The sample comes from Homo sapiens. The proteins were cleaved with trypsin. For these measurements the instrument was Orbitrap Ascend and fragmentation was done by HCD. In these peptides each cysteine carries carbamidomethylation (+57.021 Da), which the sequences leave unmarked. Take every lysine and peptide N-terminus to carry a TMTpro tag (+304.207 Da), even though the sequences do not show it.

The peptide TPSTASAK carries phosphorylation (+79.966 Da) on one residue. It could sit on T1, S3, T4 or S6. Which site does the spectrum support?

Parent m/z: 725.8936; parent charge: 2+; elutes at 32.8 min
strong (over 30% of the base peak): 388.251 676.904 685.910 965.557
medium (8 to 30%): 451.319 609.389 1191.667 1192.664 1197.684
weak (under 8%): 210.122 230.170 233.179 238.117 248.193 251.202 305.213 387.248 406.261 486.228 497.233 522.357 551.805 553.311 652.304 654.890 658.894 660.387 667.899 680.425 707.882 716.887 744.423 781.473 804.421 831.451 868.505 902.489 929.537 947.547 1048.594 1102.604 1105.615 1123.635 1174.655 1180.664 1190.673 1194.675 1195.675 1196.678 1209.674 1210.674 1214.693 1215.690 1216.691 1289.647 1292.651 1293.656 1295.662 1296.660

The answer is T1, corresponding to T[+79.9663]PSTASAK. There is a fit between b1 at 486.228, y6 at 868.505 and y7 at 965.557 and T1, and none between b1 at 486.228, y6 at 868.505 and y7 at 965.557 and S3. Ion evidence (b1 at 486.228, y5 at 781.473 and y7 at 965.557) fits T1, not T4. Ion(s) y3 at 609.389, y4 at 680.425 and y7 at 965.557: match for T1, no match for S6.

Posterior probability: 0.99
Peak identities: 451.319 [y1], 522.357 [y2], 609.389 [y3], 680.425 [y4], 781.473 [y5], 868.505 [y6], 965.557 [y7], 486.228 [b1], 947.547 [y7-H2O], 652.304 [b3-H2O], 744.423 [b5-H3PO4], 831.451 [b6-H3PO4], 902.489 [b7-H3PO4], 676.904 [parent-H3PO4^2], 716.887 [parent-H2O^2], 305.213 [cleaved tag]